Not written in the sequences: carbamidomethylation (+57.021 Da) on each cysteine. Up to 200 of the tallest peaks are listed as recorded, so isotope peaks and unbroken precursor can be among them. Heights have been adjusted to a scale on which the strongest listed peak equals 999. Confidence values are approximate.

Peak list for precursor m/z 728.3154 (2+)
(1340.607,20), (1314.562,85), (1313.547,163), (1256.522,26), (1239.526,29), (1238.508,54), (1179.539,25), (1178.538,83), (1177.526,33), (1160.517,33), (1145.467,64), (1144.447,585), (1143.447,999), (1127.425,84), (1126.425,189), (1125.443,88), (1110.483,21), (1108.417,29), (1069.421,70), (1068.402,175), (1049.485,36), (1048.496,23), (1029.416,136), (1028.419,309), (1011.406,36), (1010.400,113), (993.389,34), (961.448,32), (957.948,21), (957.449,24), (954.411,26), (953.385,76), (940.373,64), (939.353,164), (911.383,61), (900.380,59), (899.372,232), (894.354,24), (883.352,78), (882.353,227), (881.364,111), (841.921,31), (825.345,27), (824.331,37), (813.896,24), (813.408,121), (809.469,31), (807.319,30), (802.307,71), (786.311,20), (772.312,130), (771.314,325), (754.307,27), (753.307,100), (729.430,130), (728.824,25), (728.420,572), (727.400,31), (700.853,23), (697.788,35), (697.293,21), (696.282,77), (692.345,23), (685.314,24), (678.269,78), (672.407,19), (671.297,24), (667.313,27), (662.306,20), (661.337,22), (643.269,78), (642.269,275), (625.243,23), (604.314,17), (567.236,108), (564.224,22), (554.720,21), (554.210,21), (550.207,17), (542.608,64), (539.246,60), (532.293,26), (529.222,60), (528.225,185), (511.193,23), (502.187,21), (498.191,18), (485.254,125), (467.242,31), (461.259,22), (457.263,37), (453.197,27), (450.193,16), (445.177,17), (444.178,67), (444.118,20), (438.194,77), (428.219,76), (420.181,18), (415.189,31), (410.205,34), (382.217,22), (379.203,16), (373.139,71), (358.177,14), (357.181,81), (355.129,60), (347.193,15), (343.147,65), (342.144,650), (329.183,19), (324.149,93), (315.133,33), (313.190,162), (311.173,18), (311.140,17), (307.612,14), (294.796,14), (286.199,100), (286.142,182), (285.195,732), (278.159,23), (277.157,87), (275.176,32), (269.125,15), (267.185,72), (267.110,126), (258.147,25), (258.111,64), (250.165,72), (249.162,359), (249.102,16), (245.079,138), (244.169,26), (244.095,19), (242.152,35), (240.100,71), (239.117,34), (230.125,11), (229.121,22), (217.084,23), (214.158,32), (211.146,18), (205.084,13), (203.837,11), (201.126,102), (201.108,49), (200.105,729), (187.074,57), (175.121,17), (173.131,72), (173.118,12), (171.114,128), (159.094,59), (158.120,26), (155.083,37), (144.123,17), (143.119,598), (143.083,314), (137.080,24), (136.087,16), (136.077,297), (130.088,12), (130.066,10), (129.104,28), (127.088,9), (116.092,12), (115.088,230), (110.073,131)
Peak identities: 205.084 y2 +EG, 342.144 y3 +H, 528.225 y4 +W, 642.269 y5 +N, 771.314 y6 +E, 899.372 y7 +Q, 450.193 y7²⁺, 1028.419 y8 +E, 1143.447 y9 +D, 1256.522 y10 +I, 1313.547 y11 +G, 143.083 b2 +AA, 200.105 b3 +G, 313.190 b4 +I, 428.219 b5 +D, 187.074 y2-H2O, 625.243 y5-NH3, 753.307 y6-H2O, 881.364 y7-H2O, 882.353 y7-NH3, 1010.400 y8-H2O, 1125.443 y9-H2O, 1126.425 y9-NH3, 410.205 b5-H2O, 539.246 b6-H2O, 667.313 b7-H2O, 911.383 b9-NH3, 115.088 a2, 285.195 a4, 143.119 internal GI-CO, 171.114 internal GI, 201.126 internal ID-CO, 217.084 internal DE-CO, 229.121 internal ID, 239.117 internal HE-CO, 240.100 internal EQ-H2O, 242.152 internal AGI, 244.095 internal EN, 245.079 internal DE, 249.102 internal HE-H2O, 258.111 internal EQ, 267.110 internal HE, 286.142 internal GID, 324.149 internal WH, 355.129 internal DEQ-H2O, 357.181 internal AGID, 373.139 internal DEQ, 415.189 internal GIDE, 438.194 internal NWH, 502.187 internal DEQE, 567.236 internal ENWH, 110.073 immonium H, 159.094 immonium W, 116.092 a2 M+1, 144.123 internal GI-CO M+1, 201.108 b3 M+1, 286.199 a4 M+1, 343.147 y3 M+1, 643.269 y5 M+1, 754.307 y6-H2O M+1, 772.312 y6 M+1, 883.352 y7-NH3 M+1, 900.380 y7 M+1, 1011.406 y8-H2O M+1, 1029.416 y8 M+1, 1127.425 y9-NH3 M+1, 1144.447 y9 M+1
Potential peptides: {"AAGIDEQENWHEG": 0.99}
Mods: none; Molecular formula: C61H86N18O24; Error: +6.9 ppm

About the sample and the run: Taxonomy: Homo sapiens. Fragmentation mode: HCD.